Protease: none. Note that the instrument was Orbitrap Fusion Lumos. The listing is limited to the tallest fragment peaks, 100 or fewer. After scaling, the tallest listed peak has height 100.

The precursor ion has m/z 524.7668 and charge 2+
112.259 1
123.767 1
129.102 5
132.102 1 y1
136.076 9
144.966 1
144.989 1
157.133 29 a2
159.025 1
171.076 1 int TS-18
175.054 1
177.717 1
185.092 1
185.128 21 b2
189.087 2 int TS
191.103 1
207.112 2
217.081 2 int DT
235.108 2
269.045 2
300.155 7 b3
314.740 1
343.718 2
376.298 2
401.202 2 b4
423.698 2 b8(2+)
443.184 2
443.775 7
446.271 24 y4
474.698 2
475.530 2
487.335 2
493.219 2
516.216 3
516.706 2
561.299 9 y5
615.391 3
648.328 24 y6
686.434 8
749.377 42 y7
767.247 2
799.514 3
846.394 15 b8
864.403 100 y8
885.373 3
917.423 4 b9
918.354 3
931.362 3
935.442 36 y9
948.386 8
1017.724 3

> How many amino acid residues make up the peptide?
Peptide length = 10 residues.

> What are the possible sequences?
LADTSDSRAL
ID confidence: 99%
Runners-up: n/a

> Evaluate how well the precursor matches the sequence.
Compared with the calculated m/z (524.7671), the error amounts to -0.6 ppm.

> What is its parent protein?
Integrator complex subunit 1 (INTS1, Q8N201), residues 1846 to 1855.

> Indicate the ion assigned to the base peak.
m/z 864.403 is assigned as y8, that is, the last 8 residues (DTSDSRAL), charge 1+.